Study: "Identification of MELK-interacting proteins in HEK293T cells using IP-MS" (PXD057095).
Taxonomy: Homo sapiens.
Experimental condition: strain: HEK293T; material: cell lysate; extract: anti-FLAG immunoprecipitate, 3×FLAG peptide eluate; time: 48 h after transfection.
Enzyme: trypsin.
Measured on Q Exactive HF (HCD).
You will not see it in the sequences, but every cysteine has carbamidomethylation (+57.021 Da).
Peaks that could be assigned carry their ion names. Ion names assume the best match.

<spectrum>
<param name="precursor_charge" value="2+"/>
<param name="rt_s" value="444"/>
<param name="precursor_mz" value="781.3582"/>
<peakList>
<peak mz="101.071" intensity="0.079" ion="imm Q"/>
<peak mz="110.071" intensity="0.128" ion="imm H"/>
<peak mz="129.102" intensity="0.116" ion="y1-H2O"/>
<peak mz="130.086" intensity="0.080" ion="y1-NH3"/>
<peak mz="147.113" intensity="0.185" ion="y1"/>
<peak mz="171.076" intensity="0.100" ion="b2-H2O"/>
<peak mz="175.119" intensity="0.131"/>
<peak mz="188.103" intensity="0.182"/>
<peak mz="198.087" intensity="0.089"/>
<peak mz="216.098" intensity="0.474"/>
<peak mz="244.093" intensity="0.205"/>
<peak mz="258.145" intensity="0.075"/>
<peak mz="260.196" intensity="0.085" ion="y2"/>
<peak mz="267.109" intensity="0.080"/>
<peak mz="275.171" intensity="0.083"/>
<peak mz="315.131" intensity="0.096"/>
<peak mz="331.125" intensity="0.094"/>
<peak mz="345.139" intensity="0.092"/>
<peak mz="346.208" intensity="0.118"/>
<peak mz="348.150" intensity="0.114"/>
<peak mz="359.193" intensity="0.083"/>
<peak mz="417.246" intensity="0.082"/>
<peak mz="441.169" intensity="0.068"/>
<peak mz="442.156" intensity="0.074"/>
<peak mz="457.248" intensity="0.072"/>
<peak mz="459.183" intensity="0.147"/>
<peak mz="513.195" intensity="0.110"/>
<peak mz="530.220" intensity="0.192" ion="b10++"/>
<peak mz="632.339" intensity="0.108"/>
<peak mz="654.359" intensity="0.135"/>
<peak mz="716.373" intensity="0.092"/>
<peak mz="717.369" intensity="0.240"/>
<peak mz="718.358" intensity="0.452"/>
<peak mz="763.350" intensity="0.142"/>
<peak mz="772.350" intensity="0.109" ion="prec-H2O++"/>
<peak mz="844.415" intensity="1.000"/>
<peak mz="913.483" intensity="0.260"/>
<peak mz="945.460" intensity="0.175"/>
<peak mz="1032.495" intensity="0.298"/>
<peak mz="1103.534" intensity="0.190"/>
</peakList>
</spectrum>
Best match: STNSHQSSTENELK
Confidence in the match: 0.60
Competing matches: anything else (0.40)